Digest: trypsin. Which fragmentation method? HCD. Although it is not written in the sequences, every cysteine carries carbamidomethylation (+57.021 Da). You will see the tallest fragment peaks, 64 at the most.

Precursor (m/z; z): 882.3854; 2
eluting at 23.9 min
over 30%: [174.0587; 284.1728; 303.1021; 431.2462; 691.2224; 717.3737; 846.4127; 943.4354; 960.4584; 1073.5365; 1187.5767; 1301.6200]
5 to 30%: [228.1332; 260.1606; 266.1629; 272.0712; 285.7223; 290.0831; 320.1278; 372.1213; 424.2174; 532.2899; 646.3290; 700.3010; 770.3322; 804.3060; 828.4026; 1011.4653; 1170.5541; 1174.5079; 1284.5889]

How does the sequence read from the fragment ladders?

The precursor's neutral mass is 1762.756 Da, given m/z 882.3854 and charge 2+.

y series, C-terminal end first, starting from the mass of water plus a proton (19.018):
y2 284.1728: +265.1550 = maybe H + K; order not shown
y3 431.2462: +147.0734 = F
y4 532.2899: +101.0437 = T
y5 646.3290: +114.0391 = N
y6 717.3737: +71.0447 = A
y7 846.4127: +129.0390 = E
y8 960.4584: +114.0457 = N
y9 1073.5365: +113.0781 = L/I
y10 1187.5767: +114.0402 = N
y11 1301.6200: +114.0433 = N
Last y -> MH+ (whole peptide): 462.14 = a gap (residues unknown)

b ladder, starting at 1.007 for a proton, read from the N-terminus:
b1 174.0587: +173.0514 = M with the terminal +42.01
b2 303.1021: +129.0434 = E
b ion 691.2224: +388.1203 = a gap (residues unknown)
b ion 804.3060: +113.0836 = L/I

From b 303.1021, y 1301.6200 and the neutral mass: 160.05 = C(+57.02)

These singly charged ions give only part of the sequence: (+42.01)-MECNNLNEANTF<gap 265.1550>. L = Leu or Ile.

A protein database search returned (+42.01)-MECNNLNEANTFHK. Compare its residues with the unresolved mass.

265.1550 = HK (calculated 265.154)
Calculated mass 1762.740 Da; observed 1762.756 Da.

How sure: 90%
Fragment assignments:
- b1, 174.0587
- int(NL), 228.1332
- y2-H2O, 266.1629
- int(EC-H2O), 272.0712
- y2, 284.1728
- int(EC), 290.0831
- b2, 303.1021
- y3, 431.2462
- y4, 532.2899
- y5, 646.3290
- b5, 691.2224
- y6, 717.3737
- b6, 804.3060
- y7-H2O, 828.4026
- y7, 846.4127
- y8-NH3, 943.4354
- y8, 960.4584
- y9, 1073.5365
- y10-NH3, 1170.5541
- y10, 1187.5767
- y11-NH3, 1284.5889
- y11, 1301.6200